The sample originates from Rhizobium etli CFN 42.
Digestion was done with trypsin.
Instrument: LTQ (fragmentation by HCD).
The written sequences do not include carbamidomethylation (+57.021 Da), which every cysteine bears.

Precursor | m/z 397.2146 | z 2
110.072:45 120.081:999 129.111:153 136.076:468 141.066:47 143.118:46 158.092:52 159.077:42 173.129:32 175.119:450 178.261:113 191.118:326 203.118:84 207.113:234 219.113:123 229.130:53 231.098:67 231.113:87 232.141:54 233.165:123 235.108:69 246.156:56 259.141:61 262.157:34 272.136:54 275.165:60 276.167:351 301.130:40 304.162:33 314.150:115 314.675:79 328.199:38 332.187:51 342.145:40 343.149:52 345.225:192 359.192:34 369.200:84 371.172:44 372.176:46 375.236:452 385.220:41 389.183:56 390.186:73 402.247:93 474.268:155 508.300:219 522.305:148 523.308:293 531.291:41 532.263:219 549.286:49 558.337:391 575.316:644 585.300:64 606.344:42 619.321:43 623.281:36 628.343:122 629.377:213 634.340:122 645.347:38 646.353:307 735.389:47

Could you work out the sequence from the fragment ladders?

Taking the precursor at m/z 397.2146 with its charge of 2+, we get a neutral mass of 792.415 Da.

y series | from C-terminus | start H2O + H+ (19.018):
y1 175.119: +156.101 = R
y2 246.156: +71.037 = A
y3 345.225: +99.069 = V
y4 474.268: +129.043 = E
y5 575.316: +101.048 = T
y6 646.353: +71.037 = A
The gap from the last y ion to the whole peptide (MH+) is 147.07, which corresponds to F

So the match is FATEVAR, and its mass works out to 792.413 Da.

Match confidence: 99%
Peaks accounted for: Imm-F at 120.081 | y5 at 575.316 | y1 at 175.119 | a2 at 191.118 | y6 at 646.353 | y3 at 345.225 | y4 at 474.268 | b2 at 219.113 | y6-H2O at 628.343 | y6-H2O++ at 314.675 | int(TE) at 231.098 | y2 at 246.156 | y2-NH3 at 229.130 | y1-NH3 at 158.092 | y3-NH3 at 328.199